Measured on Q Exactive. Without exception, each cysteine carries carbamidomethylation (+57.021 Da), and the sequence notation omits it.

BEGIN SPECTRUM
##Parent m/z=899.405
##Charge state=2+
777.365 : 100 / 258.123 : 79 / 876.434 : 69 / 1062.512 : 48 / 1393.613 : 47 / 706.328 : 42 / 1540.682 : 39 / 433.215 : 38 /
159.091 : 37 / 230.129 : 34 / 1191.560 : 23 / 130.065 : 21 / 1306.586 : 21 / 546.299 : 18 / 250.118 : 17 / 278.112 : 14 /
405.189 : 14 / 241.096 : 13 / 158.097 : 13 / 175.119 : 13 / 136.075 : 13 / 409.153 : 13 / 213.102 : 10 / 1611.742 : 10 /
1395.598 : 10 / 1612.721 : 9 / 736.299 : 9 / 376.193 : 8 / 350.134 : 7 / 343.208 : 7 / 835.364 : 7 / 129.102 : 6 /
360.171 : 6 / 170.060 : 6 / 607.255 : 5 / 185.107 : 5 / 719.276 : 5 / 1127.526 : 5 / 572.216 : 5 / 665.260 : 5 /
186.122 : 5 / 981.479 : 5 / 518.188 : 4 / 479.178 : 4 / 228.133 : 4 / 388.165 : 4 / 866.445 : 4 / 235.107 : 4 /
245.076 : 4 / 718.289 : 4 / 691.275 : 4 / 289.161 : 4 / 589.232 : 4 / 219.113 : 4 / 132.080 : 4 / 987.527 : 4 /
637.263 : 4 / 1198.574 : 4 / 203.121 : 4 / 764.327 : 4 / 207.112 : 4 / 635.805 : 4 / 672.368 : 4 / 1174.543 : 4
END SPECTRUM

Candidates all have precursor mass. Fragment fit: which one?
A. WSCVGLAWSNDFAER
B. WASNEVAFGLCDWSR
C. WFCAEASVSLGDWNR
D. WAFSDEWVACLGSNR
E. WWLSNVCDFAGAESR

D, that is, WAFSDEWVACLGSNR. Per candidate, the matched b and y ions number 2 for A, 4 for B, 3 for C, 17 for D and 2 for E.

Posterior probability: 0.99
What each peak is:
| m/z | ion |
|---|---|
| 175.119 | y1 |
| 289.161 | y2 |
| 376.193 | y3 |
| 433.215 | y4 |
| 546.299 | y5 |
| 706.328 | y6 |
| 777.365 | y7 |
| 876.434 | y8 |
| 1062.512 | y9 |
| 1191.560 | y10 |
| 1306.586 | y11 |
| 1393.613 | y12 |
| 1540.682 | y13 |
| 258.123 | b2 |
| 405.189 | b3 |
| 607.255 | b5 |
| 736.299 | b6 |
| 718.289 | b6-H2O |
| 230.129 | a2 |
| 207.112 | internal FS-CO |
| 219.113 | internal AF |
| 235.107 | internal FS |
| 245.076 | internal DE |
| 350.134 | internal FSD |
| 479.178 | internal FSDE |
| 518.188 | internal SDEW |
| 159.091 | imm(W) |